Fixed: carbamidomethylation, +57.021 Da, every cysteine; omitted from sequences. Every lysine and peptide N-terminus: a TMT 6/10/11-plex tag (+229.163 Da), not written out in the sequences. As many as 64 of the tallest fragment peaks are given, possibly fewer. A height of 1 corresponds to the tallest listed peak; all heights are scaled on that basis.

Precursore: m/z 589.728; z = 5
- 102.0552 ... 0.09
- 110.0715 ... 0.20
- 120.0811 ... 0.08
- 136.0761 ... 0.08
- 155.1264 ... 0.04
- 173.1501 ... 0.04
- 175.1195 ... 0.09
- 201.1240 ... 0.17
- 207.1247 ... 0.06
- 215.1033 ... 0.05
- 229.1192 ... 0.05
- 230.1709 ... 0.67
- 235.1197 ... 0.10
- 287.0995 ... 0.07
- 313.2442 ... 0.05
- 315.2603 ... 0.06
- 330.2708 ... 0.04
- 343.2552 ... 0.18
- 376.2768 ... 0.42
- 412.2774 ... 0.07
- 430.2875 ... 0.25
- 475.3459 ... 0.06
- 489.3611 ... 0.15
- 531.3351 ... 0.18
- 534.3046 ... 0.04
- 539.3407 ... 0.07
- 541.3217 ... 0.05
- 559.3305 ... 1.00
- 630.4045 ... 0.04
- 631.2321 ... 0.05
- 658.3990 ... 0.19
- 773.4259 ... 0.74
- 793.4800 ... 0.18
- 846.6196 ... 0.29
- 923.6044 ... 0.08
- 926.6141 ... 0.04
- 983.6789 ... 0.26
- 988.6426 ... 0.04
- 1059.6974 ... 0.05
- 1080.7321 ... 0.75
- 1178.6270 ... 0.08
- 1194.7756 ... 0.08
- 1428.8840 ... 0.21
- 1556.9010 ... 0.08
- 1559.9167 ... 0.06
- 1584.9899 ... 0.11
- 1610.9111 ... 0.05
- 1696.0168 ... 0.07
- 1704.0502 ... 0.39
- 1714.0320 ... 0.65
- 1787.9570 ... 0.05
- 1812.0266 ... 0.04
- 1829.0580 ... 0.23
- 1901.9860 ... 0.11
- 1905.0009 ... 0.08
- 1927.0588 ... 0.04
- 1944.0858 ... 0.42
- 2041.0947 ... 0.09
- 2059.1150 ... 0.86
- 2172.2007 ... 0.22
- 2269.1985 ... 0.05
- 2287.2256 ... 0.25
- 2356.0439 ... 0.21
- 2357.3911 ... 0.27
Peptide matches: {"LSEVDIDDDERPHNPHKIK": "very strong, 99%"}
Modified residues: only the fixed ones; Elemental formula: C120[13C]12H213N32[15N]3O40; Matched intensity: 79%; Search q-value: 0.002; From protein: Spliceosome-associated protein CWC27 homolog (CWC27, Q6UX04); Precursor neutral mass: 2943.604 Da
What each peak is:
m/z 102.06: imm(E)
m/z 110.07: imm(H)
m/z 201.12: internal-EV-CO
m/z 207.12: internal-PH-CO
m/z 215.10: internal-VD
m/z 229.12: internal-EV
m/z 230.17: intact tag
m/z 235.12: internal-PH
m/z 315.26: a1
m/z 343.26: b1
m/z 376.28: y1
m/z 412.28: b2-H2O
m/z 430.29: b2
m/z 489.36: y2
m/z 531.34: a3
m/z 541.32: b3-H2O
m/z 559.33: b3
m/z 630.40: a4
m/z 658.40: b4
m/z 773.43: b5
m/z 846.62: y3
m/z 983.68: y4
m/z 1080.73: y5
m/z 1194.78: y6
m/z 1428.88: y8
m/z 1584.99: y9
m/z 1696.02: y10-H2O
m/z 1714.03: y10
m/z 1812.03: y11-NH3
m/z 1829.06: y11
m/z 1927.06: y12-NH3
m/z 1944.09: y12
m/z 2041.09: y13-H2O
m/z 2059.12: y13
m/z 2172.20: y14
m/z 2269.20: y15-H2O
m/z 2287.23: y15

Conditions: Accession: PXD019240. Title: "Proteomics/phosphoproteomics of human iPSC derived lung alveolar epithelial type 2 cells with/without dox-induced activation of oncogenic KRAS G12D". The sample analysed here came from Homo sapiens. Conditions of this sample: strain: iPSC line with NKX2-1 GFP and SFTPC tdTomato reporters; material: iPSC-derived alveolar epithelial type 2 cells; genotype: doxycycline-inducible KRAS G12D in AAVS1; extract: whole proteome; tmt mix: doxycycline vs vehicle. Digestion of the proteins employed trypsin. Mass spectrometer: Q Exactive HF-X. Where isotope peaks gave a fragment's charge, it was converted to its singly charged m/z.